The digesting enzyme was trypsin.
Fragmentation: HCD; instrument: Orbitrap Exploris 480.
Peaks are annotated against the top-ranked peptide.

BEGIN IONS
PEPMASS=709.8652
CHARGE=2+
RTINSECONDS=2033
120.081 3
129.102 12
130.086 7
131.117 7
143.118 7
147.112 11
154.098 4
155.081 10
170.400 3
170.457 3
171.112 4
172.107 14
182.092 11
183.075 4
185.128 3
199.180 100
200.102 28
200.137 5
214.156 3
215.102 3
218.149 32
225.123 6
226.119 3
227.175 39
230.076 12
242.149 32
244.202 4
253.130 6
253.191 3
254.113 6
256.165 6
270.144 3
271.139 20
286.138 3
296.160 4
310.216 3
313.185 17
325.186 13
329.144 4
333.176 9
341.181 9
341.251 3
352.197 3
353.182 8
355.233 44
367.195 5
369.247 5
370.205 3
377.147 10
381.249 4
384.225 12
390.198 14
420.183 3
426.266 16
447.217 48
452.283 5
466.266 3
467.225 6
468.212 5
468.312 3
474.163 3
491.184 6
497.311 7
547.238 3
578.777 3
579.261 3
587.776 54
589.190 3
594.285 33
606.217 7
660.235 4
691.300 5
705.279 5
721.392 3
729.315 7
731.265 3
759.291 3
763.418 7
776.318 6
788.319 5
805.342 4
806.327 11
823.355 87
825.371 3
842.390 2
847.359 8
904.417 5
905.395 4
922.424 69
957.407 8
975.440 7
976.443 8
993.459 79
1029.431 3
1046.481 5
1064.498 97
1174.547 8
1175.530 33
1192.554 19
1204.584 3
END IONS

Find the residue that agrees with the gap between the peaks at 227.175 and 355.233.
gap=128.058; residue=glutamine (Q); residue mass=128.059

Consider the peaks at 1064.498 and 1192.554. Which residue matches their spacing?
With a residue mass of 128.059, glutamine (Q) matches the gap of 128.056.

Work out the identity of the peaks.
147.112: y1, 218.149: y2, 333.176: y3, 390.198: y4, 447.217: y5, 594.285: y6, 823.355: y8, 922.424: y9, 993.459: y10, 1064.498: y11, 1192.554: y12, 227.175: b2, 355.233: b3, 426.266: b4, 497.311: b5, 129.102: y1-H2O, 130.086: y1-NH3, 200.137: y2-H2O, 691.300: y7-NH3, 805.342: y8-H2O, 806.327: y8-NH3, 904.417: y9-H2O, 905.395: y9-NH3, 976.443: y10-NH3, 1046.481: y11-H2O, 1174.547: y12-H2O, 1175.530: y12-NH3, 587.776: y12-H2O^2, 199.180: a2, 143.118: internal-AV-CO, 171.112: internal-AV, 172.107: internal-QA-CO, 200.102: internal-QA, 214.156: internal-LQ-CO, 215.102: internal-VD, 230.076: internal-DN, 242.149: internal-LQ, 271.139: internal-QAA, 286.138: internal-AVD, 313.185: internal-LQA, 329.144: internal-VDN, 370.205: internal-QAAV, 377.147: internal-DNF, 384.225: internal-LQAA, 120.081: imm F

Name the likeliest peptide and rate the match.
LLQAAVDNFGGDAK
Confidence: 0.99